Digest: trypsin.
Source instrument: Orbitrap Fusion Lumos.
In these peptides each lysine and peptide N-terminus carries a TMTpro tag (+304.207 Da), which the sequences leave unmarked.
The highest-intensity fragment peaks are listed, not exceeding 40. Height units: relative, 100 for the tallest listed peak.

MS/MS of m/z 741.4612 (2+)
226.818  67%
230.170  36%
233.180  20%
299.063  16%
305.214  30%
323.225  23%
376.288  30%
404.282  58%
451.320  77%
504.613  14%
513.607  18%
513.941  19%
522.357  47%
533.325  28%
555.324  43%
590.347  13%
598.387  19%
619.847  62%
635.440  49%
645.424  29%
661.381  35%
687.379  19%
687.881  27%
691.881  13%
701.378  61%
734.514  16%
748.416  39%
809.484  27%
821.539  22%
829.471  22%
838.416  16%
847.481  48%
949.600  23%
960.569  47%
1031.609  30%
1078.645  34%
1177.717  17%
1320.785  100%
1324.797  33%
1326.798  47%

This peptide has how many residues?
It contains 9 residues.

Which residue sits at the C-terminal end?
K = lysine.

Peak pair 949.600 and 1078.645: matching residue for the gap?
The gap comes to 129.045. The residue that fits is glutamate (E), residue mass 129.043.

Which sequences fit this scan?
1. VEGASVLAK | very high

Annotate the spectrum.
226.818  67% unassigned
230.170  36% unassigned
233.180  20% unassigned
299.063  16% unassigned
305.214  30% tag ion
323.225  23% unassigned
376.288  30% a1
404.282  58% b1
451.320  77% y1
504.613  14% unassigned
513.607  18% unassigned
513.941  19% unassigned
522.357  47% y2
533.325  28% b2
555.324  43% unassigned
590.347  13% b3
598.387  19% unassigned
619.847  62% unassigned
635.440  49% y3
645.424  29% unassigned
661.381  35% b4
687.379  19% unassigned
687.881  27% unassigned
691.881  13% unassigned
701.378  61% unassigned
734.514  16% y4
748.416  39% b5
809.484  27% unassigned
821.539  22% y5
829.471  22% b6-H2O
838.416  16% unassigned
847.481  48% b6
949.600  23% y7
960.569  47% b7
1031.609  30% b8
1078.645  34% y8
1177.717  17% unassigned
1320.785  100% unassigned
1324.797  33% unassigned
1326.798  47% unassigned

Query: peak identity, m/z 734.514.
You are looking at y4 at m/z 734.514, which corresponds to the last 4 residues (VLAK), charge 1+.